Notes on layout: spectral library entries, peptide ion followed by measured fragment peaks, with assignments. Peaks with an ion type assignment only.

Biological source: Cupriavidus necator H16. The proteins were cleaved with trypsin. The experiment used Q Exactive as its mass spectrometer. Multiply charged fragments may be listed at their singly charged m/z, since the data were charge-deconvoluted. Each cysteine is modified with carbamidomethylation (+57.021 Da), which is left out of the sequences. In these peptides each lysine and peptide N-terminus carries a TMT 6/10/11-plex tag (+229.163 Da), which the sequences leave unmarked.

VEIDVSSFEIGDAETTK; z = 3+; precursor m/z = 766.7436
1. 102.056[9] Imm-E
2. 120.082[100] Imm-F
3. 143.119[2] internal IG-28
4. 159.077[3] internal DA-28
5. 169.098[2] internal VS-18
6. 171.114[2] internal IG
7. 173.057[2] internal GD
8. 173.093[2] internal AE-28
9. 187.073[3] internal DA
10. 187.109[2] internal VS
11. 201.088[6] internal AE
12. 207.114[10] internal SF-28
13. 215.140[4] internal EI-28
14. 225.125[4] internal EI-18
15. 229.120[2] internal ID
16. 230.172[34] cleaved tag
17. 235.109[7] internal SF
18. 243.135[2] internal EI
19. 244.094[5] internal GDA
20. 249.125[3] internal FE-28
21. 277.120[19] internal FE
22. 284.126[3] internal DVS-18
23. 286.142[7] internal IGD
24. 301.246[5] a1
25. 302.137[2] internal DVS
26. 316.115[2] internal DAE
27. 329.241[9] b1
28. 364.153[4] internal SFE
29. 373.137[3] internal GDAE
30. 376.278[42] y1
31. 430.289[2] a2
32. 451.185[2] internal SSFE
33. 458.284[17] b2
34. 459.311[2] y2-18
35. 477.326[39] y2
36. 543.374[1] a3
37. 560.364[3] y3-18
38. 571.368[12] b3
39. 578.374[50] y3
40. 686.395[85] b4
41. 689.407[7] y4-18
42. 707.416[29] y4
43. 760.441[4] y5-18
44. 778.453[21] y5
45. 785.464[47] b5
46. 844.501[2] a6
47. 854.486[26] b6-18
48. 872.496[28] b6
49. 875.464[2] y6-18
50. 893.481[12] y6
51. 931.533[2] a7
52. 932.487[7] y7-18
53. 941.517[57] b7-18
54. 950.502[33] y7
55. 959.528[31] b7
56. 1045.571[2] y8-18
57. 1063.587[7] y8
58. 1078.601[5] a8
59. 1088.587[14] b8-18
60. 1106.597[9] b8
61. 1192.633[2] y9
62. 1207.642[4] a9
63. 1235.639[34] b9
64. 1348.722[2] b10
Confidence: 0.99